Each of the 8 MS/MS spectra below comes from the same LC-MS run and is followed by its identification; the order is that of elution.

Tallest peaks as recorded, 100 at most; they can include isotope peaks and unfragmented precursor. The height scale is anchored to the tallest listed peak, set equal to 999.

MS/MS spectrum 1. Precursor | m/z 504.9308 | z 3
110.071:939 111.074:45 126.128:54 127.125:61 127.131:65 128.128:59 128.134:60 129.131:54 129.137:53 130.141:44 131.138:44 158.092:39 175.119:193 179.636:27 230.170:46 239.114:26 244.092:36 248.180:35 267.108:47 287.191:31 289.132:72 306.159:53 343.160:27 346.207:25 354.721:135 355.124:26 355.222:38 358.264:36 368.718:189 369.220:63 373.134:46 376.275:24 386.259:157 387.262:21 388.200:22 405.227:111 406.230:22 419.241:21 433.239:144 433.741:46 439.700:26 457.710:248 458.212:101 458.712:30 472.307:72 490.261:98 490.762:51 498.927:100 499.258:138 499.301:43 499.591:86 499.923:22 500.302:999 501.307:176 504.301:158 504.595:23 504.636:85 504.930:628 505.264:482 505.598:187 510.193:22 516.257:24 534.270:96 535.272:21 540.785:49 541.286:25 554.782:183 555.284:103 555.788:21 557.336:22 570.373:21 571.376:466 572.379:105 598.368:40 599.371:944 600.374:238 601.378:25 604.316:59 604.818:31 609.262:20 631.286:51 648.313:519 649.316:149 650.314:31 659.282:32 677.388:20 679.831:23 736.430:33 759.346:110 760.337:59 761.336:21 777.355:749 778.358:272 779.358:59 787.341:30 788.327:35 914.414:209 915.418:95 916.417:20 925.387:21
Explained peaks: {"175.119": "y1", "306.159": "y2", "405.227": "y3", "534.270": "y4", "648.313": "y5", "777.355": "y6", "914.414": "y7", "457.710": "y7^2", "287.191": "b1", "386.259": "b2", "500.302": "b3", "599.371": "b4", "736.430": "b5", "368.718": "b5^2", "433.239": "b6^2", "490.261": "b7^2", "554.782": "b8^2", "604.316": "b9^2", "158.092": "y1-NH3", "289.132": "y2-NH3", "388.200": "y3-NH3", "516.257": "y4-H2O", "631.286": "y5-NH3", "759.346": "y6-H2O", "358.264": "a2", "472.307": "a3", "571.376": "a4", "498.927": "parent-H2O^3", "499.258": "parent-NH3^3", "504.930": "parent^3", "239.114": "internal HE-CO", "244.092": "internal EN", "267.108": "internal HE", "343.160": "internal NEV", "355.124": "internal ENE-H2O", "373.134": "internal ENE", "510.193": "internal HENE", "110.071": "H immonium", "230.170": "intact tag", "126.128": "tag reporter", "127.125": "tag reporter", "127.131": "tag reporter", "128.128": "tag reporter", "128.134": "tag reporter", "129.131": "tag reporter", "129.137": "tag reporter", "130.141": "tag reporter", "131.138": "tag reporter", "111.074": "H immonium M+1", "369.220": "b5^2 M+1", "387.262": "b2 M+1", "406.230": "y3 M+1", "433.741": "b6^2 M+1", "458.212": "y7^2 M+1", "458.712": "y7^2 M+2", "490.762": "b7^2 M+1", "499.591": "parent-NH3^3 M+1", "499.923": "parent-NH3^3 M+2", "501.307": "b3 M+1", "505.264": "parent^3 M+1", "505.598": "parent^3 M+2", "535.272": "y4 M+1", "555.284": "b8^2 M+1", "555.788": "b8^2 M+2", "572.379": "a4 M+1", "600.374": "b4 M+1", "601.378": "b4 M+2", "604.818": "b9^2 M+1", "649.316": "y5 M+1", "650.314": "y5 M+2", "778.358": "y6 M+1", "779.358": "y6 M+2", "915.418": "y7 M+1", "916.417": "y7 M+2"}
Proposed peptide: (+229.16)-GVNVHENEVMR
How sure: 0.99
Modifications: a TMT 6/10/11-plex tag on the N-terminus; Calculated monoisotopic mass: 1511.7718 Da; Explained intensity: 91%; Bonds covered: 10 of 10; Precursor neutral mass: 1511.771 Da; Order taken from the database: none

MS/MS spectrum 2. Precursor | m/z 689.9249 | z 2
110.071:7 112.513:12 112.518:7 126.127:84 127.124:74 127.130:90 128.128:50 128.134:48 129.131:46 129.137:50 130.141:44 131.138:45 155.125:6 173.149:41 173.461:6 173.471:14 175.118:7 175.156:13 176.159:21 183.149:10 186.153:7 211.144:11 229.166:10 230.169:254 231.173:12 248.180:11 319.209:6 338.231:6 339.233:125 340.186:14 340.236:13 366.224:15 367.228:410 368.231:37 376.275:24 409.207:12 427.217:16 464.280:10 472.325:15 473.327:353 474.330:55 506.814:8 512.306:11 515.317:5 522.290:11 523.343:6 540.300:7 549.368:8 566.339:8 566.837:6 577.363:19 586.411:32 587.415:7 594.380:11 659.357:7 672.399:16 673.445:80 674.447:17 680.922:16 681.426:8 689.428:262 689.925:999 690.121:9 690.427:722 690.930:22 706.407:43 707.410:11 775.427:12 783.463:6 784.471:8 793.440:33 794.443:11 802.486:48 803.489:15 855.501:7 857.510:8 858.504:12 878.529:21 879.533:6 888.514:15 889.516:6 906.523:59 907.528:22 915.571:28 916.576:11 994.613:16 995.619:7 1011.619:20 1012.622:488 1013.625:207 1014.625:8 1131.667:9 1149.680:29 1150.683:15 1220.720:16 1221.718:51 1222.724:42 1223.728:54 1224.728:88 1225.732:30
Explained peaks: {"376.275": "y1", "473.327": "y2", "586.411": "y3", "673.445": "y4", "802.486": "y5", "915.571": "y6", "1012.622": "y7", "506.814": "y7^2", "367.228": "b1", "464.280": "b2", "577.363": "b3", "706.407": "b4", "793.440": "b5", "906.523": "b6", "784.471": "y5-H2O", "994.613": "y7-H2O", "775.427": "b5-H2O", "888.514": "b6-H2O", "339.233": "a1", "549.368": "a3", "878.529": "a6", "680.922": "parent-H2O^2", "689.925": "parent^2", "183.149": "internal PL-CO", "211.144": "internal PL", "340.186": "internal PLE", "427.217": "internal PLES", "540.300": "internal PLESL", "110.071": "H immonium", "230.169": "intact tag", "126.127": "tag reporter", "127.124": "tag reporter", "127.130": "tag reporter", "128.128": "tag reporter", "128.134": "tag reporter", "129.131": "tag reporter", "129.137": "tag reporter", "130.141": "tag reporter", "131.138": "tag reporter", "231.173": "intact tag M+1", "340.236": "a1 M+1", "368.231": "b1 M+1", "474.330": "y2 M+1", "587.415": "y3 M+1", "674.447": "y4 M+1", "681.426": "parent-H2O^2 M+1", "690.427": "parent^2 M+1", "690.930": "parent^2 M+2", "707.410": "b4 M+1", "794.443": "b5 M+1", "803.489": "y5 M+1", "879.533": "a6 M+1", "889.516": "b6-H2O M+1", "907.528": "b6 M+1", "916.576": "y6 M+1", "995.619": "y7-H2O M+1", "1013.625": "y7 M+1", "1014.625": "y7 M+2"}
Proposed peptide: (+229.16)-HPLESLPK(+229.16)
How sure: 0.99
Modifications: a TMT 6/10/11-plex tag on the N-terminus and a TMT 6/10/11-plex tag on K8; Calculated monoisotopic mass: 1377.8386 Da; Explained intensity: 84%; Bonds covered: 7 of 7; Precursor neutral mass: 1377.835 Da; Order taken from the database: none

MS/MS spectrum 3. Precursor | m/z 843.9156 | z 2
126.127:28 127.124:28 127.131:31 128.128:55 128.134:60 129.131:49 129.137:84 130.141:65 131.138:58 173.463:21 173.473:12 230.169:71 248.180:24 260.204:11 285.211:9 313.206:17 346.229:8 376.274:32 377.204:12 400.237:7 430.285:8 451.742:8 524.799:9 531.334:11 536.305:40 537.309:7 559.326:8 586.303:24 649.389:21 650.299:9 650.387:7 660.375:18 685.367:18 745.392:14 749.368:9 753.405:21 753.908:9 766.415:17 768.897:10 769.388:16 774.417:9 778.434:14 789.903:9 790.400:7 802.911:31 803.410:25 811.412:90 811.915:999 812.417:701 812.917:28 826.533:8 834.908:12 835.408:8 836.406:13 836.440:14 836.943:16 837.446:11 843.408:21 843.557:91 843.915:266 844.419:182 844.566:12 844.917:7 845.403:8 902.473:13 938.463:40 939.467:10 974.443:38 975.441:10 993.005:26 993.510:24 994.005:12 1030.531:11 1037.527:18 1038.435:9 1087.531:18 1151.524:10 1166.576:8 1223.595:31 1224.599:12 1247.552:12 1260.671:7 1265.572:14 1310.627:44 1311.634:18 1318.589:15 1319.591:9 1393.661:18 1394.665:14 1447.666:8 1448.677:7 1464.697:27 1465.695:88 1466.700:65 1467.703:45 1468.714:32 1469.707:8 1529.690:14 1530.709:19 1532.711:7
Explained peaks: {"376.274": "y1", "536.305": "y2", "649.389": "y3", "778.434": "y4", "938.463": "y5", "1037.527": "y6", "1166.576": "y7", "1223.595": "y8", "1310.627": "y9", "377.204": "b1", "650.299": "b4", "749.368": "b5", "1038.435": "b7", "1151.524": "b8", "400.237": "b2-CH4SO", "586.303": "b4-CH4SO", "685.367": "b5-CH4SO", "845.403": "b6-CH4SO", "974.443": "b7-CH4SO", "1087.531": "b8-CH4SO", "1247.552": "b9-CH4SO", "811.915": "parent-CH4SO^2", "834.908": "parent-H2O^2", "843.915": "parent^2", "230.169": "intact tag", "126.127": "tag reporter", "127.124": "tag reporter", "127.131": "tag reporter", "128.128": "tag reporter", "128.134": "tag reporter", "129.131": "tag reporter", "129.137": "tag reporter", "130.141": "tag reporter", "131.138": "tag reporter", "537.309": "y2 M+1", "650.387": "y3 M+1", "812.417": "parent-CH4SO^2 M+1", "812.917": "parent-CH4SO^2 M+2", "835.408": "parent-H2O^2 M+1", "844.419": "parent^2 M+1", "844.917": "parent^2 M+2", "939.467": "y5 M+1", "975.441": "b7-CH4SO M+1", "1224.599": "y8 M+1", "1311.634": "y9 M+1"}
Proposed peptide: (+229.16)-M(+15.99)SGEVC(+57.02)EIC(+57.02)K(+229.16)
How sure: 0.90
Modifications: a TMT 6/10/11-plex tag on the N-terminus, oxidation on M1, carbamidomethylation on C6, carbamidomethylation on C9 and a TMT 6/10/11-plex tag on K10; Calculated monoisotopic mass: 1685.8192 Da; Explained intensity: 75%; Bonds covered: 9 of 9; Precursor neutral mass: 1685.817 Da; Order taken from the database: none

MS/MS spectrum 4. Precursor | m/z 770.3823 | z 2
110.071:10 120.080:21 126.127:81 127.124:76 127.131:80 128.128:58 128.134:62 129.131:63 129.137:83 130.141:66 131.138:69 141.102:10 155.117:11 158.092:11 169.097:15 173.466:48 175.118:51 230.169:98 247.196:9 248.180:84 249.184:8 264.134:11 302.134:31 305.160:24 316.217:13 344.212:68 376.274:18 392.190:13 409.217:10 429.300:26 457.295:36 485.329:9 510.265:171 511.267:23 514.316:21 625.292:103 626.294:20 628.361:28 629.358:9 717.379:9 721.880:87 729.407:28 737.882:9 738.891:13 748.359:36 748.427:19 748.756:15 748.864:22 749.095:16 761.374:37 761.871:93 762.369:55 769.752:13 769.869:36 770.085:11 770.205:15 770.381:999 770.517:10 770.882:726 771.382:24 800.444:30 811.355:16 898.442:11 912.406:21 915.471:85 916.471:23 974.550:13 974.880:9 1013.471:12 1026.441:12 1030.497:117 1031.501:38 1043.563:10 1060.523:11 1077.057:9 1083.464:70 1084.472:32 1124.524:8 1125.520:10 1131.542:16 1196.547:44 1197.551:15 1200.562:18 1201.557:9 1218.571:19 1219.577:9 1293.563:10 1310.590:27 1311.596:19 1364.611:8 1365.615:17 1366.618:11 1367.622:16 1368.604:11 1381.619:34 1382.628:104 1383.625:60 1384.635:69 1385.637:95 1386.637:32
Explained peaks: {"175.118": "y1", "409.217": "y3", "510.265": "y4", "625.292": "y5", "811.355": "y7", "912.406": "y8", "1026.441": "y9", "1083.464": "y10", "1196.547": "y11", "344.212": "b1", "457.295": "b2", "514.316": "b3", "628.361": "b4", "729.407": "b5", "800.444": "b6", "915.471": "b7", "1030.497": "b8", "1131.542": "b9", "1218.571": "b10", "158.092": "y1-NH3", "305.160": "y2-NH3", "392.190": "y3-NH3", "898.442": "b7-NH3", "1013.471": "b8-NH3", "1200.562": "b10-H2O", "316.217": "a1", "429.300": "a2", "761.374": "parent-H2O^2", "761.871": "parent-NH3^2", "770.381": "parent^2", "120.080": "F immonium", "230.169": "intact tag", "126.127": "tag reporter", "127.124": "tag reporter", "127.131": "tag reporter", "128.128": "tag reporter", "128.134": "tag reporter", "129.131": "tag reporter", "129.137": "tag reporter", "130.141": "tag reporter", "131.138": "tag reporter", "511.267": "y4 M+1", "626.294": "y5 M+1", "762.369": "parent-NH3^2 M+1", "770.882": "parent^2 M+1", "771.382": "parent^2 M+2", "916.471": "b7 M+1", "1031.501": "b8 M+1", "1084.472": "y10 M+1", "1197.551": "y11 M+1", "1201.557": "b10-H2O M+1", "1219.577": "b10 M+1"}
Proposed peptide: (+229.16)-NLGNTADDTSFR
How sure: 0.99
Modifications: a TMT 6/10/11-plex tag on the N-terminus; Calculated monoisotopic mass: 1538.7528 Da; Explained intensity: 77%; Bonds covered: 11 of 11; Precursor neutral mass: 1538.750 Da; Order taken from the database: none

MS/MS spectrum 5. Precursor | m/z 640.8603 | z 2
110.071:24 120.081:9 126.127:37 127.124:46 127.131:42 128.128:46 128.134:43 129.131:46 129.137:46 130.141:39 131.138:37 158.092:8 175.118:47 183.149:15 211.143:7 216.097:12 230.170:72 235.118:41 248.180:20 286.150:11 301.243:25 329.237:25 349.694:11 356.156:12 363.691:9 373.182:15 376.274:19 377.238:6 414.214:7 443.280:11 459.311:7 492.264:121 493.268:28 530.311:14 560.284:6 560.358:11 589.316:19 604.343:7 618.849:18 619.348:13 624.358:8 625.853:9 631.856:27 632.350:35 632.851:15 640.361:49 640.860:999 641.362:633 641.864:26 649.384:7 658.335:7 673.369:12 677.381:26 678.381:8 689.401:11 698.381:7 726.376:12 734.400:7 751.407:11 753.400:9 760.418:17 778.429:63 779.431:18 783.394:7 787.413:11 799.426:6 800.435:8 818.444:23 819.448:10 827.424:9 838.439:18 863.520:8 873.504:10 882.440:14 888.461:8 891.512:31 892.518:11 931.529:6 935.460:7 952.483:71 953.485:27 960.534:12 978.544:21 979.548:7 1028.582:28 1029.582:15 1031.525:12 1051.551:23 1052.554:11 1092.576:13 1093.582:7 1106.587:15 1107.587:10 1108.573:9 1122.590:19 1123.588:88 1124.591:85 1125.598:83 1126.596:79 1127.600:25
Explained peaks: {"175.118": "y1", "604.343": "y5", "751.407": "y6", "838.439": "y7", "952.483": "y8", "329.237": "b1", "443.280": "b2", "530.311": "b3", "677.381": "b4", "778.429": "b5", "891.512": "b6", "978.544": "b7", "158.092": "y1-NH3", "286.150": "y2-NH3", "373.182": "y3-NH3", "935.460": "y8-NH3", "760.418": "b5-H2O", "873.504": "b6-H2O", "960.534": "b7-H2O", "301.243": "a1", "649.384": "a4", "863.520": "a6", "631.856": "parent-H2O^2", "632.350": "parent-NH3^2", "640.860": "parent^2", "120.081": "F immonium", "230.170": "intact tag", "126.127": "tag reporter", "127.124": "tag reporter", "127.131": "tag reporter", "128.128": "tag reporter", "128.134": "tag reporter", "129.131": "tag reporter", "129.137": "tag reporter", "130.141": "tag reporter", "131.138": "tag reporter", "632.851": "parent-NH3^2 M+1", "641.362": "parent^2 M+1", "641.864": "parent^2 M+2", "678.381": "b4 M+1", "779.431": "b5 M+1", "892.518": "b6 M+1", "953.485": "y8 M+1", "979.548": "b7 M+1"}
Proposed peptide: (+229.16)-VNSFTISQR
How sure: 0.99
Modifications: a TMT 6/10/11-plex tag on the N-terminus; Calculated monoisotopic mass: 1279.7087 Da; Explained intensity: 70%; Bonds covered: 8 of 8; Precursor neutral mass: 1279.706 Da; Order taken from the database: none

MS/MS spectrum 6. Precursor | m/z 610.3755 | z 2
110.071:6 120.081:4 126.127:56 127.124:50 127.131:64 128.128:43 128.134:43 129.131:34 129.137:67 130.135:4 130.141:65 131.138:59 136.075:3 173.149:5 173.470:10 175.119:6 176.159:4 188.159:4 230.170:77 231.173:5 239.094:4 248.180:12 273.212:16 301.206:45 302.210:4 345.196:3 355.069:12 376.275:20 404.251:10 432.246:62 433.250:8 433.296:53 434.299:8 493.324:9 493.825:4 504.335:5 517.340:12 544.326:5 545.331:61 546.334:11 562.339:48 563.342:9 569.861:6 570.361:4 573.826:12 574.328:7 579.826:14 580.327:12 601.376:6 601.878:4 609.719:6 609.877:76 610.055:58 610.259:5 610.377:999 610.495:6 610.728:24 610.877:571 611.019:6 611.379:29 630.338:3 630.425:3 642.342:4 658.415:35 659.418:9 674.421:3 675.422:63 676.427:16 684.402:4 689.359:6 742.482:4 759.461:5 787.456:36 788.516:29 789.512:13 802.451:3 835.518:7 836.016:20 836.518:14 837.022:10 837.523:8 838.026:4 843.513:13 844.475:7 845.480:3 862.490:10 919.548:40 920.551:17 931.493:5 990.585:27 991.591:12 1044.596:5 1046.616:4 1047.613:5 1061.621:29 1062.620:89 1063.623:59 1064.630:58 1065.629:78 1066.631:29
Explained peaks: {"376.275": "y1", "433.296": "y2", "562.339": "y3", "675.422": "y4", "919.548": "y6", "301.206": "b1", "432.246": "b2", "545.331": "b3", "658.415": "b4", "787.456": "b5", "844.475": "b6", "544.326": "y3-H2O", "273.212": "a1", "404.251": "a2", "517.340": "a3", "759.461": "a5", "601.376": "parent-H2O^2", "610.377": "parent^2", "230.170": "intact tag", "126.127": "tag reporter", "127.124": "tag reporter", "127.131": "tag reporter", "128.128": "tag reporter", "128.134": "tag reporter", "129.131": "tag reporter", "129.137": "tag reporter", "130.135": "tag reporter", "130.141": "tag reporter", "131.138": "tag reporter", "231.173": "intact tag M+1", "302.210": "b1 M+1", "433.250": "b2 M+1", "434.299": "y2 M+1", "546.334": "b3 M+1", "563.342": "y3 M+1", "601.878": "parent-H2O^2 M+1", "610.877": "parent^2 M+1", "611.379": "parent^2 M+2", "659.418": "b4 M+1", "676.427": "y4 M+1", "845.480": "b6 M+1", "920.551": "y6 M+1"}
Proposed peptide: (+229.16)-AMIIEGK(+229.16)
How sure: 0.99
Modifications: a TMT 6/10/11-plex tag on the N-terminus and a TMT 6/10/11-plex tag on K7; Calculated monoisotopic mass: 1218.7412 Da; Explained intensity: 76%; Bonds covered: 6 of 6; Precursor neutral mass: 1218.736 Da; Order taken from the database: none

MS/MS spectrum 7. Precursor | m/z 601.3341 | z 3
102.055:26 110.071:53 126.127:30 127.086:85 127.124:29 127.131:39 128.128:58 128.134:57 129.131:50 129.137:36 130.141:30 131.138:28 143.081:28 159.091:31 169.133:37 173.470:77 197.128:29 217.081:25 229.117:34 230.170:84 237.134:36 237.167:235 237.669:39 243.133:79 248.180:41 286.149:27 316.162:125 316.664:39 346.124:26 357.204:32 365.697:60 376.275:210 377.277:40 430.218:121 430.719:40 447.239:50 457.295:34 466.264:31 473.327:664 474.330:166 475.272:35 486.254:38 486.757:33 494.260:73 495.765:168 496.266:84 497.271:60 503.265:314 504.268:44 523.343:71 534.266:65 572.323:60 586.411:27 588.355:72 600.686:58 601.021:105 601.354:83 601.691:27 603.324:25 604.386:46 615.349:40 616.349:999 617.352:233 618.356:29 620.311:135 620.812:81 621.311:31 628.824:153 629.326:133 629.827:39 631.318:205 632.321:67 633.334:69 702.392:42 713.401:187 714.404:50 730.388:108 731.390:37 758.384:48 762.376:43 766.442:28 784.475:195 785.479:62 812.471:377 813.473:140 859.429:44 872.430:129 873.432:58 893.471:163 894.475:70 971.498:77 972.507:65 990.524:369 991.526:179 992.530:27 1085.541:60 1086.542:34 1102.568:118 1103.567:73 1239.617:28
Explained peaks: {"893.471": "y8", "447.239": "y8^2", "990.524": "y9", "495.765": "y9^2", "503.265": "b3", "616.349": "b4", "713.401": "b5", "812.471": "b6", "243.133": "y2-H2O", "475.272": "a3", "588.355": "a4", "784.475": "a6", "494.260": "internal PPEGI", "534.266": "internal PEGIH", "631.318": "internal PPEGIH", "633.334": "internal PEGIHV", "102.055": "E immonium", "110.071": "H immonium", "230.170": "intact tag", "126.127": "tag reporter", "127.124": "tag reporter", "127.131": "tag reporter", "128.128": "tag reporter", "128.134": "tag reporter", "129.131": "tag reporter", "129.137": "tag reporter", "130.141": "tag reporter", "131.138": "tag reporter", "496.266": "y9^2 M+1", "504.268": "b3 M+1", "617.352": "b4 M+1", "618.356": "b4 M+2", "632.321": "internal PPEGIH M+1", "714.404": "b5 M+1", "785.479": "a6 M+1", "813.473": "b6 M+1", "894.475": "y8 M+1", "991.526": "y9 M+1", "992.530": "y9 M+2"}
Proposed peptide: (+229.16)-SGELPVPPEGIHVEL
How sure: 0.99
Modifications: a TMT 6/10/11-plex tag on the N-terminus; Calculated monoisotopic mass: 1800.9825 Da; Explained intensity: 52%; Bonds covered: 5 of 14; Precursor neutral mass: 1800.980 Da; Order taken from the database: S1-E3, P8-L15

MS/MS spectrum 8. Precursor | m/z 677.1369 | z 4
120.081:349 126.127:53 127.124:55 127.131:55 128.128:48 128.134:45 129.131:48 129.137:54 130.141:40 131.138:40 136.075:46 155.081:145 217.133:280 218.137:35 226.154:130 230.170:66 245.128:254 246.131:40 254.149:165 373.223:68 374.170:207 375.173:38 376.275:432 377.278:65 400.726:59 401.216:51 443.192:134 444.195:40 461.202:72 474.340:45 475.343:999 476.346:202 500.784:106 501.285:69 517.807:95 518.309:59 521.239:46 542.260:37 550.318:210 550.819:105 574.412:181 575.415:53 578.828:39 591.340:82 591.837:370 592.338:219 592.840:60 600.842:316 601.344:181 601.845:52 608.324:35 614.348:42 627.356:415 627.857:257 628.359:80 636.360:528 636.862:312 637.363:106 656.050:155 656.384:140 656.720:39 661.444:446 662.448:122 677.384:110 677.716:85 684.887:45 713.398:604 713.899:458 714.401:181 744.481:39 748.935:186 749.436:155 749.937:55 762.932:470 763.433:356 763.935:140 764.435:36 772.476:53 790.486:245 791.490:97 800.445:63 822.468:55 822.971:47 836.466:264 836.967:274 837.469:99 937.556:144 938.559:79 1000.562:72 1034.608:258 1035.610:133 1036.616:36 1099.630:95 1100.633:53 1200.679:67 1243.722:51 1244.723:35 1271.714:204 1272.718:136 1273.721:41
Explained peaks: {"376.275": "y1", "475.343": "y2", "574.412": "y3", "661.444": "y4", "790.486": "y5", "937.556": "y6", "1034.608": "y7", "517.807": "y7^2", "591.340": "y8^2", "800.445": "b5", "400.726": "b5^2", "1000.562": "b7", "500.784": "b7^2", "1099.630": "b8", "550.318": "b8^2", "1200.679": "b9", "600.842": "b9^2", "1271.714": "b10", "636.360": "b10^2", "684.887": "b11^2", "713.398": "b12^2", "762.932": "b13^2", "836.466": "b14^2", "772.476": "y5-H2O", "591.837": "b9-H2O^2", "627.356": "b10-H2O^2", "1243.722": "a10", "155.081": "internal PG", "217.133": "internal FP-CO", "245.128": "internal FP", "254.149": "internal PGV", "374.170": "internal PFE", "401.216": "internal PGVF", "461.202": "internal PFES", "521.239": "internal FPFE", "120.081": "F immonium", "230.170": "intact tag", "126.127": "tag reporter", "127.124": "tag reporter", "127.131": "tag reporter", "128.128": "tag reporter", "128.134": "tag reporter", "129.131": "tag reporter", "129.137": "tag reporter", "130.141": "tag reporter", "131.138": "tag reporter", "218.137": "internal FP-CO M+1", "246.131": "internal FP M+1", "375.173": "internal PFE M+1", "377.278": "y1 M+1", "476.346": "y2 M+1", "501.285": "b7^2 M+1", "518.309": "y7^2 M+1", "550.819": "b8^2 M+1", "575.415": "y3 M+1", "592.338": "b9-H2O^2 M+1", "592.840": "b9-H2O^2 M+2", "601.344": "b9^2 M+1", "601.845": "b9^2 M+2", "627.857": "b10-H2O^2 M+1", "628.359": "b10-H2O^2 M+2", "636.862": "b10^2 M+1", "637.363": "b10^2 M+2", "662.448": "y4 M+1", "713.899": "b12^2 M+1", "714.401": "b12^2 M+2", "763.433": "b13^2 M+1", "763.935": "b13^2 M+2", "764.435": "b13^2 M+3", "791.490": "y5 M+1", "836.967": "b14^2 M+1", "837.469": "b14^2 M+2", "938.559": "y6 M+1", "1035.610": "y7 M+1", "1036.616": "y7 M+2", "1100.633": "b8 M+1", "1244.723": "a10 M+1", "1272.718": "b10 M+1", "1273.721": "b10 M+2"}
Proposed peptide: (+229.16)-RAEVDTVVTAPGVFPFESVVK(+229.16)
How sure: 0.99
Modifications: a TMT 6/10/11-plex tag on the N-terminus and a TMT 6/10/11-plex tag on K21; Calculated monoisotopic mass: 2704.5205 Da; Explained intensity: 89%; Bonds covered: 15 of 20; Precursor neutral mass: 2704.518 Da; Order taken from the database: R1-D5, T6-V7

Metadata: organism=Thermochaetoides thermophila. The sample: strain: CGMCC 3.17990; material: mycelium; medium: CCM medium; time: 3 days growth; temperature: 30, 50 and 55 °C mixed in one TMT set; fraction: 9. Cleavage enzyme: trypsin. The peptide ions were fragmented by HCD; the mass spectrometer was Q Exactive Plus.